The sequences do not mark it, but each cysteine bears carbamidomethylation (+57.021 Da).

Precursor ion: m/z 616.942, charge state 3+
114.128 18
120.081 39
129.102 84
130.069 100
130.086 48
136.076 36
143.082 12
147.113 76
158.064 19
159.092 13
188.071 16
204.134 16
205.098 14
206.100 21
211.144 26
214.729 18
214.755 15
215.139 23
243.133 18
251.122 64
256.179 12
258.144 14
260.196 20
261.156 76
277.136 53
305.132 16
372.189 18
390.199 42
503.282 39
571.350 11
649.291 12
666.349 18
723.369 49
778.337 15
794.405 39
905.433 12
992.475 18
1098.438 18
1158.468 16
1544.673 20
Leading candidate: GQITSNM[+15.9949]FCAGYLEGGK, 90%
PTMs: oxidation on M7
Elemental formula: C78H121N21O27S2
Calculated mass: 1847.8182 Da
Species: Bos taurus
Precursor neutral mass: 1847.804 Da
Termini: one end was not made by the enzyme
Order taken from the database: G1-C9
Explained peaks:
114.128 18 ?
120.081 39 immonium F
129.102 84 y1-H2O
130.069 100 ?
130.086 48 y1-NH3
136.076 36 immonium Y
143.082 12 ?
147.113 76 y1
158.064 19 ?
159.092 13 ?
188.071 16 ?
204.134 16 y2
205.098 14 ?
206.100 21 ?
211.144 26 ?
214.729 18 ?
214.755 15 ?
215.139 23 internal IT
243.133 18 internal LE
251.122 64 ?
256.179 12 ?
258.144 14 ?
260.196 20 ?
261.156 76 y3
277.136 53 ?
305.132 16 ?
372.189 18 y4-H2O
390.199 42 y4
503.282 39 y5
571.350 11 ?
649.291 12 ?
666.349 18 y6
723.369 49 y7
778.337 15 ?
794.405 39 y8
905.433 12 ?
992.475 18 ?
1098.438 18 ?
1158.468 16 ?
1544.673 20 ?

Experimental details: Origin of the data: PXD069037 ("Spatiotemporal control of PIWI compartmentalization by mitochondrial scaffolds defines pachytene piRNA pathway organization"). The sample originates from Mus musculus. The sample: material: testis; genotype: wild type; time: adult; extract: immunoprecipitate. Peptides were generated by digestion with trypsin. Which instrument? Q Exactive. Charge deconvolution was applied to those fragments whose charge was readable.